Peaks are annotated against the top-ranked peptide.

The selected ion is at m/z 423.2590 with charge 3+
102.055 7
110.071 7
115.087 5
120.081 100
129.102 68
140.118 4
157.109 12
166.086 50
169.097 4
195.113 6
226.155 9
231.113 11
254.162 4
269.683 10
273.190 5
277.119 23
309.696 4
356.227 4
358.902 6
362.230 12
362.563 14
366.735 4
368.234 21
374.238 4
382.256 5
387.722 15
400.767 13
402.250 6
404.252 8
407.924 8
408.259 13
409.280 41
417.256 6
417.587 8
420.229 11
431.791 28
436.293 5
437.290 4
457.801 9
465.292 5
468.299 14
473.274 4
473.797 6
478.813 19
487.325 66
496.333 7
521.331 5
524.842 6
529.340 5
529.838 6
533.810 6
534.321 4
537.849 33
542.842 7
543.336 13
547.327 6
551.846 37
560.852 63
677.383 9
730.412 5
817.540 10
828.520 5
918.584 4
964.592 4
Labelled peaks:
y(1)	166.09
y(6)	730.41
b(2)	254.16
b(3)	382.26
b(4) 2+	269.68
b(6) 2+	366.74
b(8) 2+	487.33
b(9) 2+	551.85
y(2)-H2O	277.12
y(9)-H2O 2+	547.33
b(4)-NH3	521.33
b(5)-NH3 2+	309.70
b(7)-NH3	828.52
b(8)-NH3 2+	478.81
b(9)-H2O 2+	542.84
b(9)-NH3 2+	543.34
prec-H2O 3+	417.26
prec-NH3 3+	417.59
int PP	195.11
int PK	226.16
int PPLK	436.29
immonium E	102.06
immonium F	120.08
Best candidate: RPKRPPLKEF (99%)
Modified residues: none
Molecular formula: C59H98N18O13
Calculated monoisotopic mass: 1266.7561 Da
Backbone bonds with an ion: 6 of 9
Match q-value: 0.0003
Measured neutral mass: 1266.755 Da

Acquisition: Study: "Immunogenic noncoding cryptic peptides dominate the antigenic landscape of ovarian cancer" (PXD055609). Sample from Homo sapiens. The analysis was done without digesting the sample with a protease. Measured on Orbitrap Eclipse (HCD).